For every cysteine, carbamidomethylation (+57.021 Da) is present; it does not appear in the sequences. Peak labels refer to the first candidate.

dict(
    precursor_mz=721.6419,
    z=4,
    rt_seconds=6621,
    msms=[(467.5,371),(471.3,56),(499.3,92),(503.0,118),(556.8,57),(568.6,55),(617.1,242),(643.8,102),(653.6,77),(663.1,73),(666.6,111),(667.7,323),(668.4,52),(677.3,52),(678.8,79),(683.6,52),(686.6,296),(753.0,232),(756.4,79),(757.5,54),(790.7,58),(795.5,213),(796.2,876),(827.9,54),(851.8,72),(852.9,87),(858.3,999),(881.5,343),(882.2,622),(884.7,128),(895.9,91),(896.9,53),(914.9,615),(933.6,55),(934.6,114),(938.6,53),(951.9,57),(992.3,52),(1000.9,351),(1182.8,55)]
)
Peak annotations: y_8 933.6, y_8 2+ 467.5, y_9 2+ +A 503.0, y_11 2+ +EV 617.1, y_12 2+ +V 666.6, y_14 2+ +EE 795.5, y_16 2+ +SI 895.9, y_17 2+ +L 951.9, y_18 2+ +P 1000.9, y_18 3+ 667.7, y_24 3+ 881.5, y_25 3+ +V 914.9, b_5 499.3, b_8 +EAG 756.4, b_9 +K 884.7, a_5 471.3
Candidates:
  AAVAWEAGKPLSIEEVEVAPPKAHEVR [0.99]
Theoretical neutral mass: 2882.5290 Da | Explained intensity: 43% | Bond coverage: 12 of 26 | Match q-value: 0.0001 | Protein match: Alcohol dehydrogenase class-3 (ADH5, Q3ZC42) | Taxon: Bos taurus | Measured neutral mass: 2882.538 Da

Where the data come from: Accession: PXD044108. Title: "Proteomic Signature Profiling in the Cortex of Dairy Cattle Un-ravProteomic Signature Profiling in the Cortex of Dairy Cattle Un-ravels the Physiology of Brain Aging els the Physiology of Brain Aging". This one is from Bos taurus. Sample conditions: material: brain cortex; health: healthy; treatment: adult (7-12 years). Digestion: trypsin. Data were collected with CID fragmentation on LTQ Orbitrap. Fragment tolerance: 0.5 m/z.